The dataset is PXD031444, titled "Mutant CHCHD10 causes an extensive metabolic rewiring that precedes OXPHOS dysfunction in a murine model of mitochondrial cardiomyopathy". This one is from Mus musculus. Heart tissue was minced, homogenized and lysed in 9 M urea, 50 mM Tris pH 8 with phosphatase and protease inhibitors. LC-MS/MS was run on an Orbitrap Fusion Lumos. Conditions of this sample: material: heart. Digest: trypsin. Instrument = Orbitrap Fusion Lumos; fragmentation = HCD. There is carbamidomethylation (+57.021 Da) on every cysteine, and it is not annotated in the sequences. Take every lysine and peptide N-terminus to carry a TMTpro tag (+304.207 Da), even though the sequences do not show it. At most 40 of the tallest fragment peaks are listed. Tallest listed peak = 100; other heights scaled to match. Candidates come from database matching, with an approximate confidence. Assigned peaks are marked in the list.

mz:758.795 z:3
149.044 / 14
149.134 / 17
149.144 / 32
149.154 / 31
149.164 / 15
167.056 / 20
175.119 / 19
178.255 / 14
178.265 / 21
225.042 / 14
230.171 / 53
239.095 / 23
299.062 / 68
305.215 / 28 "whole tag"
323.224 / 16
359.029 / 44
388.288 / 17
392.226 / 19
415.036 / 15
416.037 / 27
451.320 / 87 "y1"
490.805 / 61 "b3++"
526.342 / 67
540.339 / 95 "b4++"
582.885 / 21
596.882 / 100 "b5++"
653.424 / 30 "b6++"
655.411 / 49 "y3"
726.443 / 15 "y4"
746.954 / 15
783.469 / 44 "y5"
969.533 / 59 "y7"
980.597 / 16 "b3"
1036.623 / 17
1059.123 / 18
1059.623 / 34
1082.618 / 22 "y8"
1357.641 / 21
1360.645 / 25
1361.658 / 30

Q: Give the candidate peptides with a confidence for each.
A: KENVLIGEGAGFK
Assignment confidence: 0.99
Could also be: none in contention

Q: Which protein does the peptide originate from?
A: Medium-chain specific acyl-CoA dehydrogenase, mitochondrial (Acadm, P45952), residues 259 to 271.

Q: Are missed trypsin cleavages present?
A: Cleavage did not occur after K1; the total is 1.

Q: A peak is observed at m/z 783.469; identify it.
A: m/z: 783.469 | Ion: y5 | Description: the last 5 residues (GAGFK), charge 1+

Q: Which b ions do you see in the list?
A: b3, b4, b5 and b6.